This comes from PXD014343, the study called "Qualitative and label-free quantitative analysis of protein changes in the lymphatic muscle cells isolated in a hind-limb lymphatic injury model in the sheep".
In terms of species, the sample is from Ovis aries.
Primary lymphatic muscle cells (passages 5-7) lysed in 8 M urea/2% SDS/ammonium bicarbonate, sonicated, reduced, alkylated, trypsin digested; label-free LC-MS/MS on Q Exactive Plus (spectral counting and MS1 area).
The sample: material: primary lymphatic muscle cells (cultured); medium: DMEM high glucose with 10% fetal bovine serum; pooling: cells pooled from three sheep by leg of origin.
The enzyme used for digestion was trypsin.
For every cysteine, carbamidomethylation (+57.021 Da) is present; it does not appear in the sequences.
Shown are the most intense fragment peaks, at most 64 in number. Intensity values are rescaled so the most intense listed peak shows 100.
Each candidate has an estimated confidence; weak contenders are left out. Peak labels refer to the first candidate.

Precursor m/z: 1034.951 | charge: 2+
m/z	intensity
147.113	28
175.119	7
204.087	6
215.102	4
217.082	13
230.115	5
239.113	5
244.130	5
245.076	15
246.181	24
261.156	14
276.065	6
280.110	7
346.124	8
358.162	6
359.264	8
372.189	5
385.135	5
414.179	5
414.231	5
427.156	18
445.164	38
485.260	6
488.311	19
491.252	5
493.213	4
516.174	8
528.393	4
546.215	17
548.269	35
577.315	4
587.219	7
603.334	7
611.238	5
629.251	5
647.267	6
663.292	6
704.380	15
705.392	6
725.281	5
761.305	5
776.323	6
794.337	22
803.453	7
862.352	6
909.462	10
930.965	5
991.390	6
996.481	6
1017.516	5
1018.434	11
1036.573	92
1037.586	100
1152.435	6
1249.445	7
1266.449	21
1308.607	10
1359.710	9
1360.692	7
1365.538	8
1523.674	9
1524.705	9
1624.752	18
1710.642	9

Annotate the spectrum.
ion	m/z
y1	147.113
y2	246.181
a2	280.110
TDE internal	346.124
DEI internal	358.162
y3	359.264
b3-H2O	427.156
b3	445.164
y4	488.311
b4	546.215
y5	603.334
b5-H2O	629.251
b5	647.267
y6	704.380
b12-NH3^2	725.281
b6	761.305
y7	803.453
b7	862.352
b8	991.390
b10-NH3	1249.445
b10	1266.449
y11	1308.607
b11	1365.538
y13	1523.674
y14	1624.752
b14	1710.642

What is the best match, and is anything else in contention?
CFHTTNTECDVTDEIVK [very high, 99%]

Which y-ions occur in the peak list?
y1, y2, y3, y4, y5, y6, y7, y11, y13 and y14.

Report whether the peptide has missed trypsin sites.
None present.

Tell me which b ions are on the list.
b3, b4, b5, b6, b7, b8, b10, b11 and b14.